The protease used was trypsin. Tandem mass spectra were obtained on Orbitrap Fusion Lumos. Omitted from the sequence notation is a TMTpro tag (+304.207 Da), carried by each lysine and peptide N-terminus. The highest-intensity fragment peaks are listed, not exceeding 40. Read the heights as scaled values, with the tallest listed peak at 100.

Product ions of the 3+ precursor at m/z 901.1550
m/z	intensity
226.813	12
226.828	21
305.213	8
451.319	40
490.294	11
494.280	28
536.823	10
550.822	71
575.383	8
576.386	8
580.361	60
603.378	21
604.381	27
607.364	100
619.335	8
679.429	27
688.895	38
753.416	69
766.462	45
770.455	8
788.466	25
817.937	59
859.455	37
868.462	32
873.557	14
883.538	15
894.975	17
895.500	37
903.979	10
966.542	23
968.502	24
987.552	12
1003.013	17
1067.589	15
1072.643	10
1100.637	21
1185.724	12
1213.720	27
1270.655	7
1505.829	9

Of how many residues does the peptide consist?
It has 19 residues.

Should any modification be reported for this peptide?
No, none.

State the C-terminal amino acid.
K (lysine).

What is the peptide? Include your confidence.
RPASEAALLYEETAESVEK
Conf.: secure
Close rivals: nothing close

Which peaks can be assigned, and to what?
305.213 intact tag, 451.319 y1, 494.280 b7^2, 550.822 b8^2, 580.361 y2, 607.364 b9^2, 679.429 y3, 688.895 b10^2, 753.416 b11^2, 766.462 y4, 817.937 b12^2, 859.455 b13-H2O^2, 868.462 b13^2, 894.975 b14-H2O^2, 895.500 y5, 903.979 b14^2, 966.542 y6, 968.502 b15^2, 987.552 b7, 1003.013 b16-H2O^2, 1067.589 y7, 1072.643 a8, 1100.637 b8, 1185.724 a9, 1213.720 b9, 1505.829 b11

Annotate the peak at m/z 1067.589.
The signal at m/z 1067.589 corresponds to y7, namely the last 7 residues (TAESVEK), charge 1+.